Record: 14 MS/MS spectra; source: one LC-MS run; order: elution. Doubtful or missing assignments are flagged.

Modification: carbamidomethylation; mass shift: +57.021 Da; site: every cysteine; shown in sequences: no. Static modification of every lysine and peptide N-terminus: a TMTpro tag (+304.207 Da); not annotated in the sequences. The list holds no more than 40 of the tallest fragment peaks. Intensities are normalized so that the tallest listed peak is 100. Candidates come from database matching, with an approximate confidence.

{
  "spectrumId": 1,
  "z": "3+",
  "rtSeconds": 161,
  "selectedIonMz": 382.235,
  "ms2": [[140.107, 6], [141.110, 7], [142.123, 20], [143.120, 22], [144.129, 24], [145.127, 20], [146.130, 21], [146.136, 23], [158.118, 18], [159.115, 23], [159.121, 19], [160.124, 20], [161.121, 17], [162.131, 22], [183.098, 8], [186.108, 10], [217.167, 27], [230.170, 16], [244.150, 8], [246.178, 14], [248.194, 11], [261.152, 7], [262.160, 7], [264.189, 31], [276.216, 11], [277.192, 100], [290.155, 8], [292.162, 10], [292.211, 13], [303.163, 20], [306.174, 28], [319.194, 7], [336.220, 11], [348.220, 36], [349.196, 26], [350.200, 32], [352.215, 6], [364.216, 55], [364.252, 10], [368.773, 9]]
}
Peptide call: unidentified
Precursor neutral mass: 1143.683 Da

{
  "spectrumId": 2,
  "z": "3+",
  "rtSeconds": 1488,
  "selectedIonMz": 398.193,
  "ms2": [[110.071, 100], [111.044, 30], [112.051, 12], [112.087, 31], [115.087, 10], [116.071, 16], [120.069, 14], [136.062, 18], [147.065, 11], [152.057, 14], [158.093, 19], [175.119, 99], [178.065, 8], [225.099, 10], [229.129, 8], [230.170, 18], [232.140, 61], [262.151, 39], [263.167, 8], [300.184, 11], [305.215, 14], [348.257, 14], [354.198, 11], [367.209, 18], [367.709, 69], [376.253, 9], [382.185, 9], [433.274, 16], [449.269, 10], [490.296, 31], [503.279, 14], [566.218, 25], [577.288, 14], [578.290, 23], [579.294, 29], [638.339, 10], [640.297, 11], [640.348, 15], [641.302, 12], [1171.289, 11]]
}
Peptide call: AGGHCCAR
ID confidence: 0.98
Alternative assignments: none in contention
Protein's organism: Homo sapiens
Precursor neutral mass: 1191.557 Da
Fragment annotation: 110.071 Imm-H, 112.087 Imm-R-NH3, 158.093 y1-NH3, 175.119 y1, 229.129 y2-NH3, 305.215 whole tag, 348.257 a1, 376.253 b1, 433.274 b2, 490.296 b3, 566.218 y4

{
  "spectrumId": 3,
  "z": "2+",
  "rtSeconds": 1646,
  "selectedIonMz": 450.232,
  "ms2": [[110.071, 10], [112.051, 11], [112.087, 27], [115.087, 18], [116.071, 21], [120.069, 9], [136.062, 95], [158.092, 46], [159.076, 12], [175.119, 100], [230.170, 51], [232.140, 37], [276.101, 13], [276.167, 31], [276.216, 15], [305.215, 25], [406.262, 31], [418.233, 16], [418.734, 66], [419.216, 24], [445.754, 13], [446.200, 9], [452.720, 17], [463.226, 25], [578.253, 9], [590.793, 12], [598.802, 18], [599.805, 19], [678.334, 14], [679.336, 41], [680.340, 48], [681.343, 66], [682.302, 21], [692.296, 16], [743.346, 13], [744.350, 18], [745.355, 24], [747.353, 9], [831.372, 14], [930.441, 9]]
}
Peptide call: unassigned
Precursor neutral mass: 898.449 Da

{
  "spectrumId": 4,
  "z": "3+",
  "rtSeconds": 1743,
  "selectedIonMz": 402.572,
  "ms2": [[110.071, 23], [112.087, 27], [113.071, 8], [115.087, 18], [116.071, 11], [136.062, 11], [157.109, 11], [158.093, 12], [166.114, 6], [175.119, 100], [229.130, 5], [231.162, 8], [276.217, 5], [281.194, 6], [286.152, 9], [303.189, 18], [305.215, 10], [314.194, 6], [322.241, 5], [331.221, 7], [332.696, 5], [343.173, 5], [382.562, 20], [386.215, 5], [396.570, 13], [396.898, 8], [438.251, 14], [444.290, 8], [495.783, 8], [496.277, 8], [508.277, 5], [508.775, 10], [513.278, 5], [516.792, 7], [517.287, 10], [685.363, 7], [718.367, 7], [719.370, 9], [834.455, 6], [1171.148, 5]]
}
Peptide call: RVEADRR
ID confidence: 0.60
Alternative assignments: none in contention
Precursor neutral mass: 1204.694 Da
Fragment annotation: 112.087 Imm-R-NH3, 157.109 y1-H2O, 158.093 y1-NH3, 166.114 y2²⁺, 175.119 y1, 231.162 b1²⁺, 305.215 whole tag, 314.194 y2-NH3, 331.221 y2, 343.173 internal ADR, 396.570 prec-H2O³⁺, 396.898 prec-NH3³⁺, 438.251 b5²⁺, 517.287 y4

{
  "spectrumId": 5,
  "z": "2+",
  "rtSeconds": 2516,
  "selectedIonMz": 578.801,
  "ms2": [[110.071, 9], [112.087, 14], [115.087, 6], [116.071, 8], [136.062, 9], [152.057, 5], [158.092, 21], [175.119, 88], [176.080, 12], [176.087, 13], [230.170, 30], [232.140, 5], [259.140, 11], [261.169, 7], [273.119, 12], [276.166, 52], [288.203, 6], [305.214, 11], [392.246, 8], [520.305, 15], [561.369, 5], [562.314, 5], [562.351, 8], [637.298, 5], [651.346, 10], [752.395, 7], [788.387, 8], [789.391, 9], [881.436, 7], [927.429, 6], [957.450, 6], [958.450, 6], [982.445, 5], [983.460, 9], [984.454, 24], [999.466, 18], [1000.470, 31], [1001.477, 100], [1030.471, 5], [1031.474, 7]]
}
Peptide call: SQMTETR
ID confidence: 0.99
Alternative assignments: none in contention
Protein's organism: Homo sapiens
Precursor neutral mass: 1155.587 Da
Fragment annotation: 112.087 Imm-R-NH3, 158.092 y1-NH3, 175.119 y1, 259.140 y2-NH3, 276.166 y2, 305.214 whole tag, 392.246 b1, 520.305 b2, 637.298 y5, 651.346 b3, 752.395 b4, 881.436 b5

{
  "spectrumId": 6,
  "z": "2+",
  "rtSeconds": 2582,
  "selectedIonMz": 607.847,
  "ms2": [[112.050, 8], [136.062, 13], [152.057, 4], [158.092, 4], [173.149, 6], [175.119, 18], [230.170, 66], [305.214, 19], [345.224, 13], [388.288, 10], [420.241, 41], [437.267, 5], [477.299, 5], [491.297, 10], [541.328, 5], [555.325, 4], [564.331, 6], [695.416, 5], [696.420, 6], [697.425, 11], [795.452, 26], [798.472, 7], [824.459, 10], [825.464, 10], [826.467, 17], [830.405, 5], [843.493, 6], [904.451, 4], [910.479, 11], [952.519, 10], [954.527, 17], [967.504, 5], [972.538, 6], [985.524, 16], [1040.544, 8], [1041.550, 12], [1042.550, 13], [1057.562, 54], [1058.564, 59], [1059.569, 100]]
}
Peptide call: unidentified
Precursor neutral mass: 1213.679 Da

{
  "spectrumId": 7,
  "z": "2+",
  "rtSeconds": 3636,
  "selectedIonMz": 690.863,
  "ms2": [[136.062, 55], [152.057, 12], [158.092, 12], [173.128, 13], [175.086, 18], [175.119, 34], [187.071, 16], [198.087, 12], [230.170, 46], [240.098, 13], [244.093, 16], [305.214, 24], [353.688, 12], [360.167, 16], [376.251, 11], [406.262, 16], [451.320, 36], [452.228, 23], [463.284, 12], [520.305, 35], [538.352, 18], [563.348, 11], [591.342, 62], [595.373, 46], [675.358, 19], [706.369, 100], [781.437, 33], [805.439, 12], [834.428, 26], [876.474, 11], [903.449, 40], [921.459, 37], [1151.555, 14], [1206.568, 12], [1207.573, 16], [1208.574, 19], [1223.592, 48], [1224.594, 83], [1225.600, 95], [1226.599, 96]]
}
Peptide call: unidentified
Precursor neutral mass: 1379.711 Da

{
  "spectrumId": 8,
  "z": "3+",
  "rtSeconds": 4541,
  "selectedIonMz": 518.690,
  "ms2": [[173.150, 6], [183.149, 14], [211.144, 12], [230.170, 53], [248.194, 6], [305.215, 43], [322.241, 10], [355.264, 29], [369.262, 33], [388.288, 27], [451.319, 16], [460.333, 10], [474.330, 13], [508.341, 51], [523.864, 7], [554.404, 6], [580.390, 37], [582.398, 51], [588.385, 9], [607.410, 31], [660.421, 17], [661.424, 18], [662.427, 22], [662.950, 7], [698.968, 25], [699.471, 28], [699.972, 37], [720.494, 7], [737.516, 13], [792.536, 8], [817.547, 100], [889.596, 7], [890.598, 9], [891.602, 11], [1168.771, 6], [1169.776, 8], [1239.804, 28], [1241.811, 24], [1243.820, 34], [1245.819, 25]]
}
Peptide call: no peptide assigned
Precursor neutral mass: 1553.048 Da

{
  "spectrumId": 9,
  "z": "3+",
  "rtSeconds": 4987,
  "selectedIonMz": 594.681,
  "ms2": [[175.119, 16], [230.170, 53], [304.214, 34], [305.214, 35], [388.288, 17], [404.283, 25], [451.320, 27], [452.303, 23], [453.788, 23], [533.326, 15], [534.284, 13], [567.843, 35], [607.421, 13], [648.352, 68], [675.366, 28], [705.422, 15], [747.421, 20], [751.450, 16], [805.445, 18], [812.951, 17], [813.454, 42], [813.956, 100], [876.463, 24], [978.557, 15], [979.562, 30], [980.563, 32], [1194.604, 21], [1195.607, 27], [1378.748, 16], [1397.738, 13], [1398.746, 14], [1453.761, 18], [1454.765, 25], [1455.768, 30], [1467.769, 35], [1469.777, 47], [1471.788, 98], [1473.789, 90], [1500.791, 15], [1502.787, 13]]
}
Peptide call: VEDVEALDRK
ID confidence: 0.99
Alternative assignments: none in contention
Protein's organism: Homo sapiens
Precursor neutral mass: 1781.021 Da
Fragment annotation: 304.214 y2²⁺, 305.214 whole tag, 404.283 b1, 451.320 y1, 453.788 y5²⁺, 533.326 b2, 567.843 y7²⁺, 607.421 y2, 648.352 b3, 705.422 y3-NH3, 747.421 b4, 876.463 b5, 1378.748 y9

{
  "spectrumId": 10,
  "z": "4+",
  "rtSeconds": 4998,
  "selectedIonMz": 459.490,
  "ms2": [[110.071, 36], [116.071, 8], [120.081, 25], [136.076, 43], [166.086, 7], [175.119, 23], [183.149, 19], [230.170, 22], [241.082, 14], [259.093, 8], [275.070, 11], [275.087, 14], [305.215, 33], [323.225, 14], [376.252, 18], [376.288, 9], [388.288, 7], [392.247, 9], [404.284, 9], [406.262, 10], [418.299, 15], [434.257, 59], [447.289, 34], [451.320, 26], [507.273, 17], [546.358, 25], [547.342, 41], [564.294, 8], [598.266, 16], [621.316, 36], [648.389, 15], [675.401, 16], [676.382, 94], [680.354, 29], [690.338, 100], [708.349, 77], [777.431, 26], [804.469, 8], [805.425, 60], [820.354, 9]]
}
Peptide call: none found
Precursor neutral mass: 1833.931 Da

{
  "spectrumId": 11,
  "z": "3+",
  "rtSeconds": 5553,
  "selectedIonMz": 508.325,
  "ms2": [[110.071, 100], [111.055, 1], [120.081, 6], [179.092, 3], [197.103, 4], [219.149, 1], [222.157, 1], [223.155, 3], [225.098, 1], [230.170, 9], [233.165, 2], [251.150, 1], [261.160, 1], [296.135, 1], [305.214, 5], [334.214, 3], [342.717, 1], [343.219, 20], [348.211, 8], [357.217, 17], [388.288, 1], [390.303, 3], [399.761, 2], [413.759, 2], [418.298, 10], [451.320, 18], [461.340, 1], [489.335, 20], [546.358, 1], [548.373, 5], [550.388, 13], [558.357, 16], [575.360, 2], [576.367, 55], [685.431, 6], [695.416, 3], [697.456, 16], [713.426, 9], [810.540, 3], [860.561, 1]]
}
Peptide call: LASHIFVK
ID confidence: 0.99
Alternative assignments: none in contention
Protein's organism: Homo sapiens
Precursor neutral mass: 1521.953 Da
Fragment annotation: 110.071 Imm-H, 120.081 Imm-F, 197.103 internal SH-CO, 223.155 internal HI-CO, 225.098 internal SH, 233.165 internal IF-CO, 251.150 internal HI, 261.160 internal IF, 296.135 internal ASH, 305.214 whole tag, 348.211 b4-H2O²⁺, 357.217 b4²⁺, 390.303 a1, 413.759 b5²⁺, 418.298 b1, 451.320 y1, 461.340 a2, 489.335 b2, 548.373 a3, 550.388 y2, 558.357 b3-H2O, 576.367 b3, 685.431 a4, 695.416 b4-H2O, 697.456 y3, 713.426 b4, 810.540 y4

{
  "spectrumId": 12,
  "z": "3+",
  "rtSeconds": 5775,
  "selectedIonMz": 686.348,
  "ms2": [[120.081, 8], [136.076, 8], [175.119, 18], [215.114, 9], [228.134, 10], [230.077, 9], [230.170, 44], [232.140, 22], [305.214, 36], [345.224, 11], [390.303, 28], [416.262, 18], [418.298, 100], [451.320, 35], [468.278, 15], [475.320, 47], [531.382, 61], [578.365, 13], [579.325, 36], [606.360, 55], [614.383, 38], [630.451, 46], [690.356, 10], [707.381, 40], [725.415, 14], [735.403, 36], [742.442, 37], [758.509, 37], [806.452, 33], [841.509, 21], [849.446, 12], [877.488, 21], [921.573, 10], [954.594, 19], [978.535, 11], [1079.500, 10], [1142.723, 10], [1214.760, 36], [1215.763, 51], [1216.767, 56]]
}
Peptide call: LGMENDDTAVQYAIGR
ID confidence: 0.99
Alternative assignments: none in contention
Protein's organism: Homo sapiens
Precursor neutral mass: 2056.022 Da
Fragment annotation: 136.076 Imm-Y, 175.119 y1, 215.114 y2-NH3, 228.134 internal VQ, 230.077 internal ND, 232.140 y2, 305.214 whole tag, 345.224 y3, 390.303 a1, 416.262 y4, 418.298 b1, 475.320 b2, 578.365 a3, 579.325 y5, 606.360 b3, 690.356 y6-NH3, 707.381 y6, 735.403 b4, 806.452 y7, 849.446 b5, 877.488 y8, 978.535 y9, 1079.500 b7

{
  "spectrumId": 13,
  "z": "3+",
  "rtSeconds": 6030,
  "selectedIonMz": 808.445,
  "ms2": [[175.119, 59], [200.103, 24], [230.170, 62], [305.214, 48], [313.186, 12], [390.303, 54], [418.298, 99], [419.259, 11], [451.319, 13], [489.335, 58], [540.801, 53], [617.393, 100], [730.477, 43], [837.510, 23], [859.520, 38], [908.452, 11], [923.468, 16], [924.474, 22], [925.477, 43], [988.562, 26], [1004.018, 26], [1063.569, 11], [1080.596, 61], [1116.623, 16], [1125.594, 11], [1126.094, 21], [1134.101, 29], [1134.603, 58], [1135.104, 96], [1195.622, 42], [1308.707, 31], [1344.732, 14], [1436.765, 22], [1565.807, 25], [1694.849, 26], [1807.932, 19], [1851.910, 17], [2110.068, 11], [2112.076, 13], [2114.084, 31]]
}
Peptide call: unknown
Precursor neutral mass: 2422.313 Da
Part of the spectrum fits: IAQLEEQLDNETKER/3 at m/z 808.78, with 175.119 y1, 489.335 b2, 617.393 b3, 730.477 b4, 837.510 y4, 859.520 b5, 988.562 b6, 1080.596 y6, 1116.623 b7, 1195.622 y7, 1308.707 y8, 1344.732 b9, 1436.765 y9, 1565.807 y10, 1694.849 y11, 1807.932 y12

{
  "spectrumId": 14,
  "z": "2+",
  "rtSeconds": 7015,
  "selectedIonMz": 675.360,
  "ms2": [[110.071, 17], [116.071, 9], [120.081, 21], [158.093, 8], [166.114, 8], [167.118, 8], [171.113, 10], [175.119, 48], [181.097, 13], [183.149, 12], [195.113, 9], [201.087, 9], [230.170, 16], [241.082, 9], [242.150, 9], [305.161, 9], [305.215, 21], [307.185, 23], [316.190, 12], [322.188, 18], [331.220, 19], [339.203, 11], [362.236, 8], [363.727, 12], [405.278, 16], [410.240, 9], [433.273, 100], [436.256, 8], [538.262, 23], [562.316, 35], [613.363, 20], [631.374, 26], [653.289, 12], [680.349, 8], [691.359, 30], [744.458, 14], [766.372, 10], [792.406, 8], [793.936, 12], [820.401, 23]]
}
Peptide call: unassigned
Precursor neutral mass: 1348.705 Da
Part of the spectrum fits: QPTLQAAELIDSEFR/3 at m/z 674.70, with 175.119 y1, 322.188 y2, 538.262 y4, 631.374 b3, 653.289 y5, 744.458 b4, 766.372 y6

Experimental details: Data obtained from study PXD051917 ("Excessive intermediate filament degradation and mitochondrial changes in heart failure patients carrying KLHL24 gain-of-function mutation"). Species sampled: Homo sapiens. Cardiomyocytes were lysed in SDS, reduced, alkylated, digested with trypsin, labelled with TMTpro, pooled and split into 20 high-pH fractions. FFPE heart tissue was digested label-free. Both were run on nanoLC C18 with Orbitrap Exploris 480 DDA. Protease for the digest: trypsin. Fragment spectra were generated by HCD and measured on Orbitrap Exploris 480.